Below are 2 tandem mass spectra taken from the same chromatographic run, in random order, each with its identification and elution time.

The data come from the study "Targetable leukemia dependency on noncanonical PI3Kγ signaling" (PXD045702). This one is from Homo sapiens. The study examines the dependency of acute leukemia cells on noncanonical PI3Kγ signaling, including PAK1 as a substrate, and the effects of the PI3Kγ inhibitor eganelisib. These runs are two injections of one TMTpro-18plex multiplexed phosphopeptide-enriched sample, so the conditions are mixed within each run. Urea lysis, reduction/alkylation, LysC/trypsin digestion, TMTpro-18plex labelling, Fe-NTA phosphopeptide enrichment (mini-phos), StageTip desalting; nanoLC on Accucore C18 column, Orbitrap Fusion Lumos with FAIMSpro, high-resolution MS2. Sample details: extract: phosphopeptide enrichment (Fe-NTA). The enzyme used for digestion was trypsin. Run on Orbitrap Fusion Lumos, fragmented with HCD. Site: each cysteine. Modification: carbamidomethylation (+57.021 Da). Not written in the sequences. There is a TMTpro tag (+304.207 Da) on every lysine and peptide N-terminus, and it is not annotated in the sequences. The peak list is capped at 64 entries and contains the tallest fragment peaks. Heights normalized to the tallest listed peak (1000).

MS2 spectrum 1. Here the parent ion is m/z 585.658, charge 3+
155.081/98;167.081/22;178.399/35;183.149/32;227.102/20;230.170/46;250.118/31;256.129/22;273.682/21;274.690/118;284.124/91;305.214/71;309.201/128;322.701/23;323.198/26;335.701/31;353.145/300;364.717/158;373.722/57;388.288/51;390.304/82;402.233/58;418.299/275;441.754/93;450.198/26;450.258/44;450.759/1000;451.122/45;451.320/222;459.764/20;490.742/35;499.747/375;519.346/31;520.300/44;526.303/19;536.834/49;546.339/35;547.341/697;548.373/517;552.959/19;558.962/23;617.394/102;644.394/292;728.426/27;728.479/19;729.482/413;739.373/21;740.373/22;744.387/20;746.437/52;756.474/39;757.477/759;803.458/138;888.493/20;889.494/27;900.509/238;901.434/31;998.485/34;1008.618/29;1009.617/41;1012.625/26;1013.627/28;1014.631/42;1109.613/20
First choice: IEPIPGES(ph)PK 99%
Fragment ions: 450.759 -> y6-H3PO4++, 757.477 -> b4, 547.341 -> b2, 548.373 -> y2, 729.482 -> a4, 499.747 -> y6++, 644.394 -> b3, 418.299 -> b1, 900.509 -> y6-H3PO4, 451.320 -> y1, 803.458 -> y5-H3PO4, 309.201 -> y3-H3PO4++, 274.690 -> y2++, 617.394 -> y3-H3PO4, 155.081 -> int(PG), 284.124 -> int(PGE), 390.304 -> a1, 305.214 -> whole tag, 402.233 -> y5-H3PO4++, 373.722 -> y4-H3PO4++, 746.437 -> y4-H3PO4, 451.122 -> int(PGES(ph)), 490.742 -> y6-H2O++, 998.485 -> y6, 901.434 -> y5, 519.346 -> a2, 1109.613 -> b8-H3PO4, 227.102 -> int(EP)
Eluted at 57.1 min

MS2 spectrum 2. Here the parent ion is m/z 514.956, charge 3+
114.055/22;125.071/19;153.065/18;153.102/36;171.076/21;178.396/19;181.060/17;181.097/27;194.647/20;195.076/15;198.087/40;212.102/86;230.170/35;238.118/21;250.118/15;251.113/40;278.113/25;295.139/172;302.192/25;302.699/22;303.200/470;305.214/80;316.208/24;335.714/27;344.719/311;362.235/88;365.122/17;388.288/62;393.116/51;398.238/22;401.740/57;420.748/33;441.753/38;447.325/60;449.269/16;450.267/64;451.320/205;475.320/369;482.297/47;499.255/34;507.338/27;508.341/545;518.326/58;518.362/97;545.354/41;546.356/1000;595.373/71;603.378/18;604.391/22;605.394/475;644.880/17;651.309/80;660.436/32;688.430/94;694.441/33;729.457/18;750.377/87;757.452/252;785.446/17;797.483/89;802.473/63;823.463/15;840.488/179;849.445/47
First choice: GLAPNT(ph)PGK 99%
Fragment ions: 546.356 -> b3, 508.341 -> y2, 605.394 -> y3, 303.200 -> y3++, 475.320 -> b2, 344.719 -> y4-H3PO4++, 757.452 -> b5, 451.320 -> y1, 840.488 -> b6-H3PO4, 518.362 -> a3, 688.430 -> y4-H3PO4, 362.235 -> b1, 212.102 -> int(PN), 305.214 -> whole tag, 450.267 -> y6-H3PO4++, 802.473 -> y5-H3PO4, 447.325 -> a2, 401.740 -> y5-H3PO4++, 393.116 -> int(PNT(ph)), 482.297 -> precursor-H3PO4+++, 499.255 -> y6++, 729.457 -> a5
Eluted at 28.7 min